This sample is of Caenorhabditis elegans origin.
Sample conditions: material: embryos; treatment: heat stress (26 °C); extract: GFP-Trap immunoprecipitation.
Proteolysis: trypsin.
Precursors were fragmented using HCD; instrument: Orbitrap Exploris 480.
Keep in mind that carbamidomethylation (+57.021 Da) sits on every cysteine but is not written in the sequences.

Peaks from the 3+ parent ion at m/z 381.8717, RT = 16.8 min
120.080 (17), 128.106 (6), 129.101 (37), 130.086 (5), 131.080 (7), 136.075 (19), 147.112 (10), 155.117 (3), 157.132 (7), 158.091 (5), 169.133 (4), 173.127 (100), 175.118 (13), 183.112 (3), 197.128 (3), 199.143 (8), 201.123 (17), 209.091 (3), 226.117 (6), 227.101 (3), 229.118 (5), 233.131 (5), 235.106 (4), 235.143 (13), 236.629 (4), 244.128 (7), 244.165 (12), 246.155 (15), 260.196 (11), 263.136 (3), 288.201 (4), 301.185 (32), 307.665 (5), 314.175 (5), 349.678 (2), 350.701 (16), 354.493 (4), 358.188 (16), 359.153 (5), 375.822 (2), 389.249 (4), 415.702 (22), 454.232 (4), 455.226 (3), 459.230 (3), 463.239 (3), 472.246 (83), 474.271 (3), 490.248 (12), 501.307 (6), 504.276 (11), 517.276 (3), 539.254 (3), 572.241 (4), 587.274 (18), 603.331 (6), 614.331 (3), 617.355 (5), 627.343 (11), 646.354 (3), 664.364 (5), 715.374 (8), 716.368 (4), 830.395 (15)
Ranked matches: {"SIIDKDPEAR": "99%"}
Chemical formula: C48H82N14O18
Bonds covered: 7 of 9
Source protein: MTOR-associated protein MEAK7 (eak-7, Q21342)
Residues: 365-374
Taxon: Caenorhabditis elegans
Observed mass: 1142.593 Da
Stretches of unproven order: S1-I2, P7-E8
Identified fragments: a2 173.127 | y4 472.246 | y7²⁺ 415.702 | y5 587.274 | b2 201.123 | y6²⁺ 358.188 | y2 246.155 | y7 830.395 | y1 175.118 | y6 715.374 | int. DK 244.128 | int. DKD 359.153 | y1-NH3 158.091 | int. ID 229.118 | y4²⁺ 236.629 | b2-H2O 183.112 | int. PE 227.101 | y8-H2O²⁺ 463.239 | y4-NH3 455.226 | int. PE-H2O 209.091 | y6-NH3²⁺ 349.678